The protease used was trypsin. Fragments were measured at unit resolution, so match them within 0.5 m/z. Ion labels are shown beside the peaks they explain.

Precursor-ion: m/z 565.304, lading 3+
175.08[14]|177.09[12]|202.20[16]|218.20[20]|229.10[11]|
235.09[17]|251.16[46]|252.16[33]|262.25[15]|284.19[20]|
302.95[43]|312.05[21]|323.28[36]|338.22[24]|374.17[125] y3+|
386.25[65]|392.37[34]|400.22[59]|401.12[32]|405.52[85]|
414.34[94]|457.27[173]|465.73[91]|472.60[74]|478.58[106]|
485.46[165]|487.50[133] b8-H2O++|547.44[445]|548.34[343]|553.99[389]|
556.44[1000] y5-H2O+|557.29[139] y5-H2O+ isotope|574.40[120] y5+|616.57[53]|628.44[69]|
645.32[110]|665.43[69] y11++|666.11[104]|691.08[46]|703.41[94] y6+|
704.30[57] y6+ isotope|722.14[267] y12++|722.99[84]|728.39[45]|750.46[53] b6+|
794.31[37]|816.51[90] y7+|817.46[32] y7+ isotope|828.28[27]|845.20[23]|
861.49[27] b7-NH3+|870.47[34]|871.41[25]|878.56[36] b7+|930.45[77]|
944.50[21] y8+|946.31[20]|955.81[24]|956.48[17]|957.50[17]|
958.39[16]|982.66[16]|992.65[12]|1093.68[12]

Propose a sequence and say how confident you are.
#1 NHLQEQKLETVAQR	99%

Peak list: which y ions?
y3, y5, y6, y7, y8, y11 and y12.

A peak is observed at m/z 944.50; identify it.
At m/z 944.50 the ion is y8+, which denotes the last 8 residues (KLETVAQR), charge 1+.

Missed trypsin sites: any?
1 altogether: after K7.